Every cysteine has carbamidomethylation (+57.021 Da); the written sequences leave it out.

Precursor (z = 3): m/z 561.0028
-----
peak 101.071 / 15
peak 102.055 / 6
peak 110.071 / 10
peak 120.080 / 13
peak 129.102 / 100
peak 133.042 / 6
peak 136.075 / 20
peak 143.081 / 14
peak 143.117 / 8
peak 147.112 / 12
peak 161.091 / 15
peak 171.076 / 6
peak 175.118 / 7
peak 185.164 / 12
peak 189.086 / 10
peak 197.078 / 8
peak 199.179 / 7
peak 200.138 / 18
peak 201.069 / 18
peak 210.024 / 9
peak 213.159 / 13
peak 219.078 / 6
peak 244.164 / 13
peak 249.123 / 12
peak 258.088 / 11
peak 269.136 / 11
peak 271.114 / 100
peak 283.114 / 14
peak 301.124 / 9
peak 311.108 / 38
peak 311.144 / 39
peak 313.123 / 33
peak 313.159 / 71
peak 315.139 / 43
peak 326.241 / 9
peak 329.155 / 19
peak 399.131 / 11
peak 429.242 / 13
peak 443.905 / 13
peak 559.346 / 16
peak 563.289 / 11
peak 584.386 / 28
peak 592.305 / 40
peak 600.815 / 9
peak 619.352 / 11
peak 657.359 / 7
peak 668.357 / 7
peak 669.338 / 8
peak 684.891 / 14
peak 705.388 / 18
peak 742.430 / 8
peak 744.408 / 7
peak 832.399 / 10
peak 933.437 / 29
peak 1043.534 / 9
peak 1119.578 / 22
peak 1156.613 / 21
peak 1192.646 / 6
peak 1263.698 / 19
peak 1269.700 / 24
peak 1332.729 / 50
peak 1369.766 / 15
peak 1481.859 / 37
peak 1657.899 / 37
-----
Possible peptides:
1. AKLVILANNCPALRK - 90%
Monoisotopic mass: 1679.9869 Da; Precursor error: -0.2 ppm; Precursor neutral mass: 1679.987 Da; Residues the ladder does not order: A1-K2, A7-N9, P11-R14
Fragment matches: 129.102 (y1-H2O), 133.042 (immonium C(cam)), 147.112 (y1), 200.138 (b2), 584.386 (y5), 684.891 (y12(2+)), 744.408 (y6), 1043.534 (y9), 1156.613 (y10), 1269.700 (y11), 1481.859 (y13)

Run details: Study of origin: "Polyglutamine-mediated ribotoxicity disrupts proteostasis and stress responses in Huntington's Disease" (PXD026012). Species listed for the study: Homo sapiens and Mus musculus. Conditions of this sample: method: HCD, Orbitrap MS/MS peak list (MaxQuant). Protein digestion was performed with trypsin. Charge deconvolution was applied to those fragments whose charge was readable.